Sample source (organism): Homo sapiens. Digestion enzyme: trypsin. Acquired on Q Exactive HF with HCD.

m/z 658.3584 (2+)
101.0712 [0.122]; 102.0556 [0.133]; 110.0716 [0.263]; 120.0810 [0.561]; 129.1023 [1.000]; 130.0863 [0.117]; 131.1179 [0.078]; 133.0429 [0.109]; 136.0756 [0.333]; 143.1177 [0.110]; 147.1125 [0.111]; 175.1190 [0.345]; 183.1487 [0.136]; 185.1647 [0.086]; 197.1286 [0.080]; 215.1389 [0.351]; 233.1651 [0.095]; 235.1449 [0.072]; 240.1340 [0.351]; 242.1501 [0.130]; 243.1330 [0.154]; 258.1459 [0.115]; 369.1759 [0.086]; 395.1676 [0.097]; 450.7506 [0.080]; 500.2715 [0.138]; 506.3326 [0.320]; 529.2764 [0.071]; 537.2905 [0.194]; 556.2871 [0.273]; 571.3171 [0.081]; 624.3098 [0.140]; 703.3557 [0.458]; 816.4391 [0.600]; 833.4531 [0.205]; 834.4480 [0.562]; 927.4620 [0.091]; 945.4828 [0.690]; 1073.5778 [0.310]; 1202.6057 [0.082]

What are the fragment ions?
102.06 -> imm. E, 120.08 -> imm. F, 175.12 -> y1, 215.14 -> a2, 240.13 -> EK-H2O internal, 243.13 -> b2, 258.15 -> EK internal, 500.27 -> b4, 537.29 -> y8++, 556.29 -> y4, 703.36 -> y5, 816.44 -> y6, 945.48 -> y7, 1073.58 -> y8

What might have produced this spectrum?
1. IEKELFSFFR: 99%

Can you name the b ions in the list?
b2 and b4.

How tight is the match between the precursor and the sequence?
With a calculated m/z of 658.3559, the error comes to +3.8 ppm.

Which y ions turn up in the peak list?
y1, y4, y5, y6, y7 and y8.